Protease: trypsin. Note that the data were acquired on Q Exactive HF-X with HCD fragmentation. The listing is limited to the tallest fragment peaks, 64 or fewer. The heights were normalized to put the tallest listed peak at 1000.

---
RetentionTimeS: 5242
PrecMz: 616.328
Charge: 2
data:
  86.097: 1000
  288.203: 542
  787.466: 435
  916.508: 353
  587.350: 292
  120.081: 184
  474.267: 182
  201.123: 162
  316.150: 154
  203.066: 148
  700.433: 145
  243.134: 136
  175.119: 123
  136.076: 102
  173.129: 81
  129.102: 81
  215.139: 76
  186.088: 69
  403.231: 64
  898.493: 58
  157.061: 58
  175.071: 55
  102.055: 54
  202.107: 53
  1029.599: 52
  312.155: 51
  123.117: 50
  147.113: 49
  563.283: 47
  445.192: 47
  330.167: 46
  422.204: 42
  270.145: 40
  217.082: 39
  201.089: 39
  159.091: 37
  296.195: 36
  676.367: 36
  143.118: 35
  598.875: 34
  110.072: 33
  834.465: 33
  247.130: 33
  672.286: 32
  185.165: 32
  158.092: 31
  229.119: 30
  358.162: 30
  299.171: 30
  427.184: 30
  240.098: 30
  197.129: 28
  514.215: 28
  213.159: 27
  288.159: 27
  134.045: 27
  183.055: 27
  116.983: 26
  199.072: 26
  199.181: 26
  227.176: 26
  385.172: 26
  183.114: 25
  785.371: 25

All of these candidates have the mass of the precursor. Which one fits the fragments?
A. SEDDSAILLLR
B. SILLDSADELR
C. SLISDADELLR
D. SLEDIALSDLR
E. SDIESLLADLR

E = SDIESLLADLR.

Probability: 0.99
Annotation:
L/I immonium 86.097
E immonium 102.055
y(1)-17 158.092
int. SL-28 173.129
a(2) 175.071
y(1) 175.119
int. SL-18 183.114
int. ES-18 199.072
int. LL-28 199.181
int. SL 201.123
b(2) 203.066
int. IE-28 215.139
int. ES 217.082
int. LL 227.176
int. DI 229.119
int. IE 243.134
y(2) 288.203
int. IES-18 312.155
b(3) 316.150
int. IES 330.167
int. DIE 358.162
y(3) 403.231
b(4)-18 427.184
b(4) 445.192
y(4) 474.267
b(5)-18 514.215
y(5) 587.350
y(6) 700.433
y(7) 787.466
y(8)-18 898.493
y(8) 916.508
y(9) 1029.599